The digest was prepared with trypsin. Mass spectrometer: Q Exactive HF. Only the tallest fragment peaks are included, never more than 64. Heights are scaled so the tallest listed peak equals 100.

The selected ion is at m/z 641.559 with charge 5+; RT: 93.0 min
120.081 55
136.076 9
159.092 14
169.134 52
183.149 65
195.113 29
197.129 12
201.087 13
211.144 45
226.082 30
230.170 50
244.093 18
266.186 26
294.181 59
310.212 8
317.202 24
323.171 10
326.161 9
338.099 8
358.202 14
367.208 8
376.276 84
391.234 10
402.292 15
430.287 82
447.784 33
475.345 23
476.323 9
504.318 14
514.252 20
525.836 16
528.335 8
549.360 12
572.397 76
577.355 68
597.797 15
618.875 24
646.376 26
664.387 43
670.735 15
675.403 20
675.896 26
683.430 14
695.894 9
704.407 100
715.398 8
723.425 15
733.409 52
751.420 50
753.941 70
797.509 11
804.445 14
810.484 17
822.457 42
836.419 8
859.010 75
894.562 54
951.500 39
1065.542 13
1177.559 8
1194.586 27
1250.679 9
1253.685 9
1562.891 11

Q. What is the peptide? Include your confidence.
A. [TMT6plex]-SLFSSAENEPPVPLVGNWRPPQPVK[TMT6plex] [very high, 99%]

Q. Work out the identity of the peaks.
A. 120.081 immonium F, 159.092 immonium W, 169.134 int(PV-CO), 183.149 int(PL-CO), 195.113 int(PP), 197.129 int(PV), 201.087 int(AE), 211.144 int(PL), 226.082 int(EN-H2O), 230.170 intact tag, 244.093 int(EN), 294.181 int(PPV), 310.212 int(VPL), 317.202 b1, 323.171 int(PPQ), 376.276 y1, 391.234 int(PPVP), 402.292 a2, 430.287 b2, 447.784 y6 2+, 475.345 y2, 504.318 int(PPVPL), 514.252 int(GNWR), 525.836 y7 2+, 549.360 a3, 572.397 y3, 577.355 b3, 618.875 y8 2+, 646.376 b4-H2O, 664.387 b4, 670.735 y16 3+, 675.896 y9 2+, 683.430 y4-NH3, 695.894 y10-NH3 2+, 704.407 y10 2+, 723.425 a5, 733.409 b5-H2O, 751.420 b5, 753.941 y11 2+, 797.509 y5, 804.445 b6-H2O, 810.484 y12 2+, 822.457 b6, 859.010 y13 2+, 894.562 y6, 951.500 b7, 1065.542 b8, 1177.559 b9-NH3, 1194.586 b9

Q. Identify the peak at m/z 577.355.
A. The peak at m/z 577.355 belongs to b3, i.e. the first 3 residues (SLF), charge 1+.

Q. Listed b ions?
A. b1, b2, b3, b4, b5, b6, b7, b8 and b9.